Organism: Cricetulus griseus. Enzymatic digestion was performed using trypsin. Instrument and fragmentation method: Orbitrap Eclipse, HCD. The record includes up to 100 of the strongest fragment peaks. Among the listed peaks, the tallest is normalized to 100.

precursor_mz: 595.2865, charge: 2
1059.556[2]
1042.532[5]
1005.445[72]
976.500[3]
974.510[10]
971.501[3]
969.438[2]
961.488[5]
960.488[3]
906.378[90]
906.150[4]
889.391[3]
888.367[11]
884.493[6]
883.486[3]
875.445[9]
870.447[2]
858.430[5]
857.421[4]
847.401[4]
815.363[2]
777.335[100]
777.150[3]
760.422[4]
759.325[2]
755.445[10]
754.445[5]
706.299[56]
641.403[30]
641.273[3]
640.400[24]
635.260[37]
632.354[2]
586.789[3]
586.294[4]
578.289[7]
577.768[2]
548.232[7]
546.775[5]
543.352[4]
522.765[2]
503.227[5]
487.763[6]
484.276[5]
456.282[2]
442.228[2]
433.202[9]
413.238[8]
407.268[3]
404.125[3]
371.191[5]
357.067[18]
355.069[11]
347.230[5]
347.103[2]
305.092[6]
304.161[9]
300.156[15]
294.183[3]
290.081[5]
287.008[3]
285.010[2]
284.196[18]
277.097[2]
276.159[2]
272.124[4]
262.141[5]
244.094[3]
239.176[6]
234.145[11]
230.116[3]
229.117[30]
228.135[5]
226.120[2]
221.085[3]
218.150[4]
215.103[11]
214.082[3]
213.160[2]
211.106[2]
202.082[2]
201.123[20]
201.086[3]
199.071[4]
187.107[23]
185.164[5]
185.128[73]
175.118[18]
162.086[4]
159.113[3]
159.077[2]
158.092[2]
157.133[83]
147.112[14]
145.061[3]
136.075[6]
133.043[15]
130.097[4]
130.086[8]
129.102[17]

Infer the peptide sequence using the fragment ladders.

For precursor m/z 595.2865 and charge 2+: neutral mass 1188.558 Da.

y ladder from the C-terminus, baseline water + proton = 19.018:
y1 175.118: +156.100 = R
y2 304.161: +129.043 = E
y3 433.202: +129.041 = E
y4 548.232: +115.030 = D
y5 635.260: +87.028 = S
y6 706.299: +71.039 = A
y7 777.335: +71.036 = A
y8 906.378: +129.043 = E
y9 1005.445: +99.067 = V
What remains between the final y ion and the whole peptide (MH+)? 184.12 = a mass that would fit A + L/I

b ladder from the N-terminus, baseline proton = 1.007:
b2 185.128: +184.121 = a mass that would fit A + L/I
b3 284.196: +99.068 = V
b4 413.238: +129.042 = E
b5 484.276: +71.038 = A

Together the steps give [gap 184.121]VEAASDEER, with each open stretch written as its mass.

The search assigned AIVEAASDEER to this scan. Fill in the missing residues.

The gap of 184.121 is AI, calculated 184.121.
The whole peptide comes to 1188.562 Da, against 1188.558 measured.

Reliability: 0.99
Ions assigned:
y1: 175.118
y2: 304.161
y3: 433.202
y4: 548.232
y5: 635.260
y6: 706.299
y7: 777.335
y8: 906.378
y9: 1005.445
y9^2: 503.227
b2: 185.128
b3: 284.196
b4: 413.238
b5: 484.276
y1-NH3: 158.092
y7-H2O: 759.325
y8-H2O: 888.367
a2: 157.133
a5: 456.282
internal AS: 159.077
internal IV-CO: 185.164
internal EA: 201.086
internal VE-CO: 201.123
internal VE-H2O: 211.106
internal IV: 213.160
internal VE: 229.117
internal EAA: 272.124
internal VEA: 300.156
internal VEAA: 371.191